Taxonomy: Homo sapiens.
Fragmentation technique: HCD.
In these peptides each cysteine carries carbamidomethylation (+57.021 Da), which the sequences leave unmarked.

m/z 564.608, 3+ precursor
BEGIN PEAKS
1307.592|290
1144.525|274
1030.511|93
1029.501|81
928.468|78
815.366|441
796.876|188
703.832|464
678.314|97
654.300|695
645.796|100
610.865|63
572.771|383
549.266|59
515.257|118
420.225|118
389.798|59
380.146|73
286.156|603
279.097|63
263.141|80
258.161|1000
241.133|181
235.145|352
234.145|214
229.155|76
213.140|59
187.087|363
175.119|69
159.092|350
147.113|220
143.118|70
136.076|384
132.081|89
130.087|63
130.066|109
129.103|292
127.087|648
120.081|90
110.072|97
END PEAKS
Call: VWVYDTLHEEWSK
How sure: confident, 99%
Monoisotopic mass: 1690.7991 Da
Taxon: Homo sapiens
Order taken from the database: none
Ions assigned: 147.113: y1; 234.145: y2; 420.225: y3; 549.266: y4; 678.314: y5; 815.366: y6; 928.468: y7; 1029.501: y8; 515.257: y8++; 1144.525: y9; 572.771: y9++; 1307.592: y10; 654.300: y10++; 703.832: y11++; 796.876: y12++; 286.156: b2; 129.103: y1-H2O; 130.087: y1-NH3; 645.796: y10-NH3++; 258.161: a2; 235.145: int. VY-CO; 263.141: int. VY; 279.097: int. YD; 380.146: int. YDT; 110.072: immonium H; 136.076: immonium Y; 159.092: immonium W; 1030.511: y8 iso1